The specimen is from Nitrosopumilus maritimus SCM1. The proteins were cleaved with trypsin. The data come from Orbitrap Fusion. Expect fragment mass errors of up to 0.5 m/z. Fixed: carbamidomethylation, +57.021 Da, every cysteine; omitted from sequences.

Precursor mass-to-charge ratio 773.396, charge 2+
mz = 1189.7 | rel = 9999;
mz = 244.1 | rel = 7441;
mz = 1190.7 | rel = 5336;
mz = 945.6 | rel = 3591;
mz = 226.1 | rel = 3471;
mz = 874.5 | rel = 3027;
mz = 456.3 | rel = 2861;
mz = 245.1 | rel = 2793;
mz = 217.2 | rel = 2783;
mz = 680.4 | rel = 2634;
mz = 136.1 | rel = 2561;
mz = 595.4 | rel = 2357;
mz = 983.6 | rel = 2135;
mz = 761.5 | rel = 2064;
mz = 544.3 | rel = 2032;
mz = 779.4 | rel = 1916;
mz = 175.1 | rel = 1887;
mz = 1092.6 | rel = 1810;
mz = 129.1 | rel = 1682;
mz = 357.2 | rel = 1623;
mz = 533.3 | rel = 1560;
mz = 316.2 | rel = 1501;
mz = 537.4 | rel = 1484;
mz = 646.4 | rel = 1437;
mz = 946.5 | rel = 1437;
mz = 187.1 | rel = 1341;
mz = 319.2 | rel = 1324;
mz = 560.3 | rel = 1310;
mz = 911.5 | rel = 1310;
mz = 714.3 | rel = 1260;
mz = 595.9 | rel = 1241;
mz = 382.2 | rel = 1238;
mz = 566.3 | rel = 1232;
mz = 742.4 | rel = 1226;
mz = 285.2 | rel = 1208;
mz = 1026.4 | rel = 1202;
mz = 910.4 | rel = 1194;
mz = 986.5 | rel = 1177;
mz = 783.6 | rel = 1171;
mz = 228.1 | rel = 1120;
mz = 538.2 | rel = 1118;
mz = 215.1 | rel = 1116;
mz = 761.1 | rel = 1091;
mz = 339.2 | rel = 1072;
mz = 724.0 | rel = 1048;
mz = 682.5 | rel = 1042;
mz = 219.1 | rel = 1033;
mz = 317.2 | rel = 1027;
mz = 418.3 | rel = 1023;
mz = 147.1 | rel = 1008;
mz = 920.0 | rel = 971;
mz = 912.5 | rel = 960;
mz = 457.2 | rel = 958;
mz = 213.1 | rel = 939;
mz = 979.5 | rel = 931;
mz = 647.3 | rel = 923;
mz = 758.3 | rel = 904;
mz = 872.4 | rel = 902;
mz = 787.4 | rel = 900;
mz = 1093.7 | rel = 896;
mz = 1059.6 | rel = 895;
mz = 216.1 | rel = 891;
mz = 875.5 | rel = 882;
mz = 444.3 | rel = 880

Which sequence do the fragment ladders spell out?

The precursor is at m/z 773.396, its charge is 2+, and its neutral mass is 1544.777 Da.

y-ion series, C-terminus onward, starting at 19.018 (water plus a proton):
y1 147.1: +128.1 = K/Q
y3 319.2: +172.1 = a gap, perhaps A + T, or D + G
y4 418.3: +99.1 = V
y5 533.3: +115.0 = D
y6 646.4: +113.1 = L/I
y7 761.5: +115.1 = D
y8 874.5: +113.0 = L/I
y9 945.6: +71.1 = A
y10 1092.6: +147.0 = F
y11 1189.7: +97.1 = P
From the last y ion up to MH+: 356.1 = a stretch that the mass alone does not identify

b series, N-terminal end first, starting from the mass of a proton (1.007):
b2 244.1: +243.1 = a gap, perhaps D + K/Q, or E + N, or G + W, or R + S
b3 357.2: +113.1 = L/I

Sequence with mass gaps: [243.1]LPFALDLDV[172.1](K/Q). Leu and Ile weigh the same, so both are written L.

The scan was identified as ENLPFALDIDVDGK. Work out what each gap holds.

Gap 243.1 -> EN (243.086)
Gap 172.1 -> DG (172.048)
Whole peptide: calculated 1544.772 Da, measured 1544.777.

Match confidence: secure, 99%
Labelled peaks:
- y1-H2O, 129.1
- y1, 147.1
- y2-NH3, 187.1
- b2-H2O, 226.1
- b2, 244.1
- y3, 319.2
- b3-H2O, 339.2
- b3, 357.2
- y4, 418.3
- y5, 533.3
- y11++, 595.4
- y6, 646.4
- y7, 761.5
- y8, 874.5
- y8 M+1, 875.5
- y9, 945.6
- y9 M+1, 946.5
- y10, 1092.6
- y10 M+1, 1093.7
- y11, 1189.7
- y11 M+1, 1190.7